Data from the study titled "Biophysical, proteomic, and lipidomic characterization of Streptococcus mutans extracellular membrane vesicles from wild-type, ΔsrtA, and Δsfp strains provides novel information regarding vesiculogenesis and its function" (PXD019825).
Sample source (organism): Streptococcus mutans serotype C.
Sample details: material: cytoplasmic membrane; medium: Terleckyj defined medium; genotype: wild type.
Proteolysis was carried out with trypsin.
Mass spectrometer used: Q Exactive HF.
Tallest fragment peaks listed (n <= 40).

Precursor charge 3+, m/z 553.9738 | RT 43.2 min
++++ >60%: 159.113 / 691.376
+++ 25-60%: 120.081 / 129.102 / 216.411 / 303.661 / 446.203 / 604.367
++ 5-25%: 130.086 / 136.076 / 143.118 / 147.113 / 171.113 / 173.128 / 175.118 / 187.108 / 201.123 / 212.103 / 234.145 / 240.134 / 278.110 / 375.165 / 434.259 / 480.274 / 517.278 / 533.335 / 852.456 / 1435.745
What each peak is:
  147.113 y1
  159.113 y3²⁺
  480.274 y4
  691.376 y6
  129.102 y1-H2O
  130.086 y1-NH3
  852.456 b8-H2O
  375.165 internal-PNY
  446.203 internal-PNYA
  136.076 imm Y
Best hit: ELKQGLSNVPNYAVK - fairly high, 90%
Modifications: none
Molecular formula: C74H122N20O23
Calculated mass: 1658.8992 Da
Explained intensity: 50%
Cleavages seen: 4 of 14
Protein match: Tyrosine--tRNA ligase (tyrS, Q8DS44)
Location: 333-347